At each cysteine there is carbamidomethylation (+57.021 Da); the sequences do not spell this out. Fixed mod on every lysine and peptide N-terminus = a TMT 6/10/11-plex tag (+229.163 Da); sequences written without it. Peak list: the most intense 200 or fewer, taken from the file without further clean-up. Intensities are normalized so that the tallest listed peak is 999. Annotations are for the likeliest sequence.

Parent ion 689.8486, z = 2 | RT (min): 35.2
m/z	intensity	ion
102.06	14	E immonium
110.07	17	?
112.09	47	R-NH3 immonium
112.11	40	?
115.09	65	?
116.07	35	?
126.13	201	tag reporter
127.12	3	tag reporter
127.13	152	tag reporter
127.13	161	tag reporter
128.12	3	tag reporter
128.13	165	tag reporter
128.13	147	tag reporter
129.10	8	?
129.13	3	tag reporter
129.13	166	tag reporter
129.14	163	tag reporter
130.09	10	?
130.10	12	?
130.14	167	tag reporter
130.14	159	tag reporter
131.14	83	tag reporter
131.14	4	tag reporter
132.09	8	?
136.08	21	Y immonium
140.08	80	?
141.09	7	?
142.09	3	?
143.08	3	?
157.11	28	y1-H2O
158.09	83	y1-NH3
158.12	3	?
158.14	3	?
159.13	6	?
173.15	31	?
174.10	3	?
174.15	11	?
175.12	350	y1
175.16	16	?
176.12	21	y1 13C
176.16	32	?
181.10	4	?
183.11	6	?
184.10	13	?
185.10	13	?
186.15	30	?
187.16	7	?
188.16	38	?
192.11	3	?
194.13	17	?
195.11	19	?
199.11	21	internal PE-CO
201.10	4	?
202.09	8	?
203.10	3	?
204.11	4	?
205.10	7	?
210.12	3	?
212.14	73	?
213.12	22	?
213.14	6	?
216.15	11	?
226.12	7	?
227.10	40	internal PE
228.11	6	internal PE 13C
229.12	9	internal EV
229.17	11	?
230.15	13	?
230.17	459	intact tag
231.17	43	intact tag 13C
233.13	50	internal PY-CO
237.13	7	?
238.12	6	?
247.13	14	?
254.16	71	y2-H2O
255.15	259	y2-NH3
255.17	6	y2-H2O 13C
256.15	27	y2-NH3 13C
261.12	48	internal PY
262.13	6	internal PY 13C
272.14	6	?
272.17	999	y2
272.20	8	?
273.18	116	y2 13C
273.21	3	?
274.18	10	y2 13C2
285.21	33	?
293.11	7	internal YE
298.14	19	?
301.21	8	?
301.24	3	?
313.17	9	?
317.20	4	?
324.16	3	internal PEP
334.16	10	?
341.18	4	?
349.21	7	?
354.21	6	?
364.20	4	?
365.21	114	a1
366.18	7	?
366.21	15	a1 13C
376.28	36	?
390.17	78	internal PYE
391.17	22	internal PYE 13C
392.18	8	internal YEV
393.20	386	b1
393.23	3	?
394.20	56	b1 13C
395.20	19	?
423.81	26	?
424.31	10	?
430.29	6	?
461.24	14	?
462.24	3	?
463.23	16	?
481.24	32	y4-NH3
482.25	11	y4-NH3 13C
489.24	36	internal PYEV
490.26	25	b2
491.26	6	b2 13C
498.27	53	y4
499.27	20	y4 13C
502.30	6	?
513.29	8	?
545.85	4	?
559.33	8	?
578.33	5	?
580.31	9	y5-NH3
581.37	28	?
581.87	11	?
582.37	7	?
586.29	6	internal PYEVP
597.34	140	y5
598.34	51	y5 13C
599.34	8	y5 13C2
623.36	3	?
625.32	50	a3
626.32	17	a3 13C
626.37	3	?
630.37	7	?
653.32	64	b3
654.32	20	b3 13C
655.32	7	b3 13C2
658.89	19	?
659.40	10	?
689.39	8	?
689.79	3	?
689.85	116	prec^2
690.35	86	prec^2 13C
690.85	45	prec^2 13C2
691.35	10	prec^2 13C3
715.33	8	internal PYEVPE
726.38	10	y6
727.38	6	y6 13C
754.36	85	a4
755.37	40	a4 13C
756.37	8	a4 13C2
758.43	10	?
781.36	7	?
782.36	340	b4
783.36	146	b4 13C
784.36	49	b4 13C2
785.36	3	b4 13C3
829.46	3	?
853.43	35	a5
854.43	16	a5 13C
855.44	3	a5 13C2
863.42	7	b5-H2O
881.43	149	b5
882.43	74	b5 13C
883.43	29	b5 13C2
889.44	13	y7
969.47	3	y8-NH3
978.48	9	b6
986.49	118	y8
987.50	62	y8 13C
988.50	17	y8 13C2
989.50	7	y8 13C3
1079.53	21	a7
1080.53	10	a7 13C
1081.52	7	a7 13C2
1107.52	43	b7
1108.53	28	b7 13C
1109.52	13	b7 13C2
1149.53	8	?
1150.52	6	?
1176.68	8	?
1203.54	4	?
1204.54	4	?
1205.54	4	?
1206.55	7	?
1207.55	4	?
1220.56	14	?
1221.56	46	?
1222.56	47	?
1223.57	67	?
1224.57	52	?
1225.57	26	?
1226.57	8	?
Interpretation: M(+31.99)PYEVPEPR, probability 90%
Modifications: dioxidation on M1
Elemental formula: C58[13C]4H96N13[15N]O19S
Share of listed intensity explained: 83%
Bond coverage: 8 of 8
Protein's organism: Mus musculus
Observed mass: 1377.683 Da
Order not fixed by the main ion series: none

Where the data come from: Organism of origin: Mus musculus. Sample conditions: strain: C57BL/6 background; material: tibialis anterior muscle; health: mixed: healthy and Duchenne muscular dystrophy models; time: 16 weeks of age; multiplexed genotypes: wild type, mdx, mdx52 (3 mice each); fraction: IEF fraction 53. The peptides come from proteins digested with trypsin. Fragment spectra were generated by HCD and measured on Q Exactive.